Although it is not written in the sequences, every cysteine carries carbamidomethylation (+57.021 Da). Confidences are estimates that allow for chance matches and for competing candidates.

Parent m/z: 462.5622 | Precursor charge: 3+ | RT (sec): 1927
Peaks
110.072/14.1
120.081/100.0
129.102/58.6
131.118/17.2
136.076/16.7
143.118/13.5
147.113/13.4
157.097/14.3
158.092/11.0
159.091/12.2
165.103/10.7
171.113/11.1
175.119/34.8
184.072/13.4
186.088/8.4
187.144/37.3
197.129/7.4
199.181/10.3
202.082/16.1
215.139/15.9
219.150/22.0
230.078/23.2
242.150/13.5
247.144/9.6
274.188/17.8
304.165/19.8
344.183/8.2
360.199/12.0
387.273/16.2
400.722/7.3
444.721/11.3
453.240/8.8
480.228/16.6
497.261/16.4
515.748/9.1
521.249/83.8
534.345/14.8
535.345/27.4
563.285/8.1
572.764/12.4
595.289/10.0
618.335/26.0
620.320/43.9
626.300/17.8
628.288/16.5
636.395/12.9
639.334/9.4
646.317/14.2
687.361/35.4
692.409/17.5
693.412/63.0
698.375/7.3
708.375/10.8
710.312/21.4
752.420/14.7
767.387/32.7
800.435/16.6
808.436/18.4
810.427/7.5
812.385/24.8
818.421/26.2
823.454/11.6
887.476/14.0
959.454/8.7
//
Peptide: LQNAFWEHGAGR 99%
Calculated mass: 1384.6636 Da
Precursor mass error: +0.8 ppm
Explained intensity: 26%
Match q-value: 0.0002
Taxon: Mus musculus
Observed mass: 1384.665 Da
Order taken from the database: L1-Q2, G9-G11
Fragment ions: 110.072 immonium H, 120.081 immonium F, 158.092 y1-NH3, 159.091 immonium W, 175.119 y1, 186.088 int(GAG), 242.150 b2, 360.199 y4, 480.228 y8 2+, 497.261 y5, 515.748 y9 2+, 572.764 y10 2+, 626.300 y6, 628.288 y11-NH3 2+, 812.385 y7, 959.454 y8

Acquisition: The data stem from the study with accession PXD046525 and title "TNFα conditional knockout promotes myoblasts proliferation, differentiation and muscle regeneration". The sample was prepared from Mus musculus. Sample details: material: primary myoblasts; genotype: floxed control (Tnf flox); time: 2 days differentiation; extract: cytoplasmic protein fraction. Cleavage enzyme: trypsin. Spectra from Orbitrap Exploris 480, fragmentation method HCD.